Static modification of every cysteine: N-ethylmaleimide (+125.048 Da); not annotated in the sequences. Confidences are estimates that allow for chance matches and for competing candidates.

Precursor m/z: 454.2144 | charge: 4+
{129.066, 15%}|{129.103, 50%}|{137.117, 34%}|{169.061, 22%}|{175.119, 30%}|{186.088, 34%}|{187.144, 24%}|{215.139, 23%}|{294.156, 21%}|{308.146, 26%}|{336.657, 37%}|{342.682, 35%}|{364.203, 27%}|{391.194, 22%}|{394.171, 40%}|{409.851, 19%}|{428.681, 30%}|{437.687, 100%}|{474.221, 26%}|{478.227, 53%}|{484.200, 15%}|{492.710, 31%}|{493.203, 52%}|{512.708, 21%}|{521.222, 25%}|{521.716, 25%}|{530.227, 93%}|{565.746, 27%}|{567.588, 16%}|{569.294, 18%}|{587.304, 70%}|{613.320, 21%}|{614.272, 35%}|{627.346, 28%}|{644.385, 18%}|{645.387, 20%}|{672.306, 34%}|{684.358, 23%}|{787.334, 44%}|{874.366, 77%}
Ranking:
* LTKEDPAGQSN[+0.9840]GHSSER	99%
Modified residues: deamidation on N11
Chemical formula: C72H116N24O31
Mass error: +2.6 ppm
Share of listed intensity explained: 81%
Backbone bonds with an ion: 12 of 16
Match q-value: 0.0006
Neutral mass: 1812.828 Da
Interpreted peaks:
{129.066, 15%} <int AG>|{129.103, 50%} <?>|{137.117, 34%} <?>|{169.061, 22%} <?>|{175.119, 30%} <y1>|{186.088, 34%} <int GQ>|{187.144, 24%} <a2>|{215.139, 23%} <b2>|{294.156, 21%} <b5^2>|{308.146, 26%} <y5^2>|{336.657, 37%} <y6^2>|{342.682, 35%} <b6^2>|{364.203, 27%} <?>|{391.194, 22%} <y3>|{394.171, 40%} <y7^2>|{409.851, 19%} <y12^3>|{428.681, 30%} <y8-H2O^2>|{437.687, 100%} <y8^2>|{474.221, 26%} <int TKED>|{478.227, 53%} <y4>|{484.200, 15%} <?>|{492.710, 31%} <y9-H2O^2>|{493.203, 52%} <y9-NH3^2>|{512.708, 21%} <?>|{521.222, 25%} <y10-H2O^2>|{521.716, 25%} <y10-NH3^2>|{530.227, 93%} <y10^2>|{565.746, 27%} <y11^2>|{567.588, 16%} <y16^3>|{569.294, 18%} <b5-H2O>|{587.304, 70%} <b5>|{613.320, 21%} <?>|{614.272, 35%} <y12^2>|{627.346, 28%} <?>|{644.385, 18%} <?>|{645.387, 20%} <?>|{672.306, 34%} <y6>|{684.358, 23%} <b6>|{787.334, 44%} <y7>|{874.366, 77%} <y8>

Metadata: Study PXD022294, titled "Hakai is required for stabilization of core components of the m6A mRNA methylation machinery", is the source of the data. Species of origin: Drosophila melanogaster. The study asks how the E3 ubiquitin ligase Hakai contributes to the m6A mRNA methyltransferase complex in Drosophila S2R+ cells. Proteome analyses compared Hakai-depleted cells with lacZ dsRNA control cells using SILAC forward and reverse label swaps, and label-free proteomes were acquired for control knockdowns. Experimental condition: strain: S2R+; material: cells; silac mix: Hakai knockdown (heavy) vs lacZ control knockdown (light), forward. Proteins were proteolysed with trypsin. The peptide ions were fragmented by HCD; the mass spectrometer was Q Exactive Plus.